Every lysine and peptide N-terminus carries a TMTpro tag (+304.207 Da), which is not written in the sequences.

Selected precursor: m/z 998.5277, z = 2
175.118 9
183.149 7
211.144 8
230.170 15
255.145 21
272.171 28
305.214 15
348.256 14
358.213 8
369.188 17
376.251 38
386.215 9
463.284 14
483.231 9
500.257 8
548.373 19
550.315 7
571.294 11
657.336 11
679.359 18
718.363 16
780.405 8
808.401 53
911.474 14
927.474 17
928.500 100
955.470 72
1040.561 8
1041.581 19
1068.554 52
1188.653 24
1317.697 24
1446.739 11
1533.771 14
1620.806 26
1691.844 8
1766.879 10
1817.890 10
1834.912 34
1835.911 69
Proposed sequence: ASSEEFIPIFANNPR, 99%
Molecular formula: C84[13C]7H139N21[15N]2O27
Precursor mass error: +1.1 ppm
Backbone bonds with an ion: 13 of 14
Precursor neutral mass: 1995.041 Da
Order not fixed by the main ion series: P8-I9
Explained peaks:
175.118 9 y1
183.149 7 internal IP-CO
211.144 8 internal IP
230.170 15 unassigned
255.145 21 y2-NH3
272.171 28 y2
305.214 15 cleaved tag
348.256 14 a1
358.213 8 internal FIP
369.188 17 y3-NH3
376.251 38 b1
386.215 9 y3
463.284 14 b2
483.231 9 y4-NH3
500.257 8 y4
548.373 19 unassigned
550.315 7 b3
571.294 11 y5
657.336 11 internal PIFANN
679.359 18 b4
718.363 16 y6
780.405 8 a5
808.401 53 b5
911.474 14 y8-NH3
927.474 17 a6
928.500 100 y8
955.470 72 b6
1040.561 8 a7
1041.581 19 y9
1068.554 52 b7
1188.653 24 y10
1317.697 24 y11
1446.739 11 y12
1533.771 14 y13
1620.806 26 y14
1691.844 8 unassigned
1766.879 10 unassigned
1817.890 10 unassigned
1834.912 34 unassigned
1835.911 69 unassigned

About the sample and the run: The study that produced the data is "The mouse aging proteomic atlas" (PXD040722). The sample material stems from Mus musculus. The sample: strain: C57BL/6J; genotype: wild type; mixed in run: ages 6, 15, 24 and 30 months. Protease for the digest: trypsin. MS used: Orbitrap Fusion Lumos.